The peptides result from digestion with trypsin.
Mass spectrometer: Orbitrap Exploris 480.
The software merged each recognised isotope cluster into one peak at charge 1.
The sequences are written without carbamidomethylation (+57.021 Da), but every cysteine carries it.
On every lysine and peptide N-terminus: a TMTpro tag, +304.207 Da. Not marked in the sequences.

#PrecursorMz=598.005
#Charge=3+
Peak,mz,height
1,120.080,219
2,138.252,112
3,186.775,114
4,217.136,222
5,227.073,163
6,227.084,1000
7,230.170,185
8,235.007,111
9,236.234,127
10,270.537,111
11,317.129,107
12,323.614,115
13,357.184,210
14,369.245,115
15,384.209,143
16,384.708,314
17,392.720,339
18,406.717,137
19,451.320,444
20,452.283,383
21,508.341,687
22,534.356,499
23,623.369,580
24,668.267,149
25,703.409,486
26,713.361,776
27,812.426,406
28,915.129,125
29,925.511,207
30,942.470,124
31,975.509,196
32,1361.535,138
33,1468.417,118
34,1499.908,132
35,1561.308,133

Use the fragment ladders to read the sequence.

At charge 3+, a precursor m/z of 598.005 gives a neutral mass of 1790.993 Da.

Beginning at water plus a proton (19.018), read the y ions from the C-terminus:
y1 451.320: +432.302 = K(+304.21)
y2 508.341: +57.021 = G
y3 623.369: +115.028 = D
What remains between the final y ion and the whole peptide (MH+)? 1168.63 = a gap, not read here

The b ladder begins at 1.007 (a proton) and is read from the N-terminus:
b1 452.283: +451.276 = F with the terminal +304.21
b3 713.361: +261.078 = a gap that may be C(+57.02) + T, or M(+15.99) + N (this step gives no order)
b4 812.426: +99.065 = V
b5 925.511: +113.085 = L/I

Across the two ladders, b 925.511 to the complement of y 623.369: 244.13 = a gap that may be F + P, or L/I + M (this step gives no order)

Result: F[261.078 Da]VL[244.13 Da]DGK, incomplete where a mass is shown. Mass does not tell L from I, so L stands for either.

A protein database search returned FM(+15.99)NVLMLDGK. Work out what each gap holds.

M(+15.99)N weighs 261.078, for the gap of 261.078.
ML weighs 244.125, for the gap of 244.13.
Total: 1790.992 Da calculated, 1790.993 Da from the precursor.

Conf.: 0.99
Matched peaks: y1 = 451.320, y2 = 508.341, y3 = 623.369, b1 = 452.283, b3 = 713.361, b4 = 812.426, b5 = 925.511, imm(F) = 120.080